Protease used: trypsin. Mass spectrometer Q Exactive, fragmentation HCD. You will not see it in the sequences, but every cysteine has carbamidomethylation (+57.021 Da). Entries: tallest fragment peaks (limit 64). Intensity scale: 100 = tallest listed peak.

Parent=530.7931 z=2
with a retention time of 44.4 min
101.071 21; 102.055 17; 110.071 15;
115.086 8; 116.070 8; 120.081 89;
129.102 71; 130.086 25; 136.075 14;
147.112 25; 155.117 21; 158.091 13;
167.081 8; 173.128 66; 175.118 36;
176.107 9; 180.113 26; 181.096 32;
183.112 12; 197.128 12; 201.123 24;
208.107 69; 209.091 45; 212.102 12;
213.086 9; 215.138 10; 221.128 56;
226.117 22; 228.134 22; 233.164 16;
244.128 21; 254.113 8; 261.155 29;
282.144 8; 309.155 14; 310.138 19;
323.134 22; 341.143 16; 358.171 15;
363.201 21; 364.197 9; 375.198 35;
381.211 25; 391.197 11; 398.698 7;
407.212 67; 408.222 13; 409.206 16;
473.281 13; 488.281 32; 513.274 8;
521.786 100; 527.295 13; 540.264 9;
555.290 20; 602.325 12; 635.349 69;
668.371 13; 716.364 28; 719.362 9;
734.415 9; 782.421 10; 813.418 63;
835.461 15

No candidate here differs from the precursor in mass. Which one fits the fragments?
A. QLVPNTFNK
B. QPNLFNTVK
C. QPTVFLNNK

Answer C: QPTVFLNNK.

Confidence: 99%
Marked peaks:
101.07	a1+
120.08	immonium F
129.10	y1-H2O+
130.09	y1-NH3+
147.11	y1+
173.13	int(TV-CO)
183.11	int(TV-H2O)
201.12	int(TV)
208.11	b2-H2O+
209.09	b2-NH3+
226.12	b2+
228.13	int(LN)
244.13	y2-NH3+
261.16	y2+
309.16	b3-H2O+
310.14	b3-NH3+
358.17	y3-NH3+
375.20	y3+
408.22	b4-H2O+
409.21	b4-NH3+
488.28	y4+
521.79	parent-H2O++
555.29	b5-H2O+
635.35	y5+
668.37	b6-H2O+
734.42	y6+
782.42	b7-H2O+
835.46	y7+